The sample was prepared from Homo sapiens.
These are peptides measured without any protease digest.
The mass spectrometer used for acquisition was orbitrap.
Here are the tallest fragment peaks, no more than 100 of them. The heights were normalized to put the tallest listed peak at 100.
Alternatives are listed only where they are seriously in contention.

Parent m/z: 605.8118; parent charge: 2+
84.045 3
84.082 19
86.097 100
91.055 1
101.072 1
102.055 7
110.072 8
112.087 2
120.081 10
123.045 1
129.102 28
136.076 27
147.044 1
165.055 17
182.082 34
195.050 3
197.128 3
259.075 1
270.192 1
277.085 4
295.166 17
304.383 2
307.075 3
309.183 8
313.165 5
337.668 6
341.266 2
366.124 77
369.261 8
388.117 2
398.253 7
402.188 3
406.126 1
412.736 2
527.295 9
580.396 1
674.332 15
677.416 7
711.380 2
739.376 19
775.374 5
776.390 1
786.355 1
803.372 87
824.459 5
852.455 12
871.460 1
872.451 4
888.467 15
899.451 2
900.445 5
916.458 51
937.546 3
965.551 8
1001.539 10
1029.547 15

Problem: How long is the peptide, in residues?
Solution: Peptide length = 9 residues.

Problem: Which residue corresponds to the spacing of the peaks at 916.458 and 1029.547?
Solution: A residue mass of 113.084, that of leucine or isoleucine (L/I), matches the observed gap of 113.089.

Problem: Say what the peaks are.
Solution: 182.082 y1, 295.166 y2, 270.192 b2, 398.253 b3, 527.295 b4, 674.332 b5, 337.668 b5 2+, 803.372 b6, 402.188 b6 2+, 916.458 b7, 1029.547 b8, 739.376 b6-CH4SO, 786.355 b6-NH3, 852.455 b7-CH4SO, 775.374 a6, 888.467 a7, 259.075 EM(ox)-H2O internal, 277.085 EM(ox) internal, 388.117 EM(ox)E-H2O internal, 406.126 EM(ox)E internal, 84.045 immonium E-H2O, 86.097 immonium L/I, 101.072 immonium Q, 102.055 immonium E, 112.087 immonium R-NH3, 136.076 immonium Y

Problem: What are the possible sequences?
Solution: RLQEM(ox)EILY
Match probability: 0.99

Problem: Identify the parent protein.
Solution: Kinesin-like protein KIF1B (KIF1B, O60333), residues 681 to 689.

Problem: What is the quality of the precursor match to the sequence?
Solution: Theoretical m/z 605.8105; mass error +2.2 ppm.